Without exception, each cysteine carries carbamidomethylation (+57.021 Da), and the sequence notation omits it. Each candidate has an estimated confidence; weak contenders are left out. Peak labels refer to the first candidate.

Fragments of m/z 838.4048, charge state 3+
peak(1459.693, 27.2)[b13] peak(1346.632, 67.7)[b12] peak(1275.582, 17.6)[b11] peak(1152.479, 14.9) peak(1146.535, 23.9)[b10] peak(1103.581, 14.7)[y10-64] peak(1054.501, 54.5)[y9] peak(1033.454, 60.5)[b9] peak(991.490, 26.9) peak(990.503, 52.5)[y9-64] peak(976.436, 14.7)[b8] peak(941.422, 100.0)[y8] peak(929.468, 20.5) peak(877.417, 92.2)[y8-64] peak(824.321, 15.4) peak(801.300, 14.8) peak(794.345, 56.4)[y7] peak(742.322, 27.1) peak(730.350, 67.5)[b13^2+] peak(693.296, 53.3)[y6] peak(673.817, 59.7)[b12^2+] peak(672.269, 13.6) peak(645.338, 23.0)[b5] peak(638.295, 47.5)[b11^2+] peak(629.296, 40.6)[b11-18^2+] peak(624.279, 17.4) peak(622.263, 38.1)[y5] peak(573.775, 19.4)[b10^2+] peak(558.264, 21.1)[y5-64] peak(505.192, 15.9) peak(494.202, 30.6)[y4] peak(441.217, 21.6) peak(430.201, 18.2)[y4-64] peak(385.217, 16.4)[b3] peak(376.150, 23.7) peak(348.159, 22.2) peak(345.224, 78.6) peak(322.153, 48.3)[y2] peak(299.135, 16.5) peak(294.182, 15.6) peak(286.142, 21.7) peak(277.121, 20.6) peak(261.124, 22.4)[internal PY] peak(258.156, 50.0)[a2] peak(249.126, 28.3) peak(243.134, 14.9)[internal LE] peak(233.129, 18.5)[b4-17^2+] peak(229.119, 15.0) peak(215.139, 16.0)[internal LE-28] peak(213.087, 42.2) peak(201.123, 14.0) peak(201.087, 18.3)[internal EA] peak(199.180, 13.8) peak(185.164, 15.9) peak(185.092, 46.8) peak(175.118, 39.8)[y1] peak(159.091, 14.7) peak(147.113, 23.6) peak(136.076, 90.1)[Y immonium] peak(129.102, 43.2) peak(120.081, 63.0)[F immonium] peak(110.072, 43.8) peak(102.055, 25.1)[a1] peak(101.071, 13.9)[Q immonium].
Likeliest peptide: ERVPYTDDGLEAIIFTAQGDM(+15.99)R
ID confidence: 99%
Modified residues: oxidation on M21; Explained intensity: 68%; Cleavages seen: 15 of 21; From protein: Replication factor C subunit 2 (RFC2, P35250); Protein positions: 209-230; Organism: Homo sapiens

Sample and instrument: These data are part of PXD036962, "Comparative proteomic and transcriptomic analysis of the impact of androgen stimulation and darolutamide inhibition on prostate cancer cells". Organism of origin: Homo sapiens. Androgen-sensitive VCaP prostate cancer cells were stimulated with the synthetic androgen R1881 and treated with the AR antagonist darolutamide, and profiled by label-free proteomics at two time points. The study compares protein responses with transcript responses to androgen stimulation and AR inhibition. The sample: strain: VCaP; material: prostate cancer cell line. Proteins were digested with trypsin. Spectra from Q Exactive Plus, fragmentation method HCD.